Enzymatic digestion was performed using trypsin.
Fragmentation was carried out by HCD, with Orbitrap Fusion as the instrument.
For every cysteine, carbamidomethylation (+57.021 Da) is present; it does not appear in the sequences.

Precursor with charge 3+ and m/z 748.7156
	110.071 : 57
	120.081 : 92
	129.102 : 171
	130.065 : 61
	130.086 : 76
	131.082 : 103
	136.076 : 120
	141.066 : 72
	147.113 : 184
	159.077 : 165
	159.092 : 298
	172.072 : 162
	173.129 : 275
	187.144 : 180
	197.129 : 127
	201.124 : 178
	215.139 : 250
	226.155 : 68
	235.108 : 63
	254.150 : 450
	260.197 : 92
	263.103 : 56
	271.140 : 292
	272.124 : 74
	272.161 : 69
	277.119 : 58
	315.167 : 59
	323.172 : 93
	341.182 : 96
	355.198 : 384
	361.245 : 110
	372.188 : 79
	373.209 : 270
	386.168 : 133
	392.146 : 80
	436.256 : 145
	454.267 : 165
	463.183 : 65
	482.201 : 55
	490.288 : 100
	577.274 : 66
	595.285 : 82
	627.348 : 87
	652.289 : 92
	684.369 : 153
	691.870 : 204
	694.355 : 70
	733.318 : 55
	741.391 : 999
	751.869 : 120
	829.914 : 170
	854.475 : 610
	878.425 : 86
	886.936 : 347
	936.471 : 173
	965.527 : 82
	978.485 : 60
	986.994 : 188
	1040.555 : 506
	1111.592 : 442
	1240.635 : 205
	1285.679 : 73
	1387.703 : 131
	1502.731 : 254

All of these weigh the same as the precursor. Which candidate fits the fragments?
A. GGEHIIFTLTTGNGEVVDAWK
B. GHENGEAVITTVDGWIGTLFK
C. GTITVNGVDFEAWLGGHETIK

Candidate C: GTITVNGVDFEAWLGGHETIK.

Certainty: 99%
Peak assignments: 110.071 [imm(H)] | 120.081 [imm(F)] | 129.102 [y1-H2O] | 130.086 [y1-NH3] | 131.082 [a2] | 141.066 [b2-H2O] | 147.113 [y1] | 159.077 [b2] | 159.092 [imm(W)] | 172.072 [NG internal] | 173.129 [TV-CO internal] | 187.144 [TI-CO internal] | 197.129 [TI-H2O internal] | 201.124 [TV internal] | 215.139 [TI internal] | 235.108 [DF-CO internal] | 254.150 [b3-H2O] | 260.197 [y2] | 263.103 [DF internal] | 271.140 [VNG internal] | 272.124 [GVD internal] | 272.161 [b3] | 277.119 [FE internal] | 315.167 [TVN internal] | 355.198 [b4-H2O] | 361.245 [y3] | 372.188 [TVNG internal] | 373.209 [b4] | 386.168 [NGVD internal] | 392.146 [DFE internal] | 454.267 [b5-H2O] | 463.183 [DFEA internal] | 490.288 [y4] | 627.348 [y5] | 684.369 [y6] | 694.355 [y12++] | 741.391 [y7] | 751.869 [y13++] | 829.914 [y15++] | 854.475 [y8] | 878.425 [y16-NH3++] | 886.936 [y16++] | 936.471 [y17++] | 978.485 [y18-NH3++] | 986.994 [y18++] | 1040.555 [y9] | 1111.592 [y10] | 1240.635 [y11] | 1387.703 [y12] | 1502.731 [y13]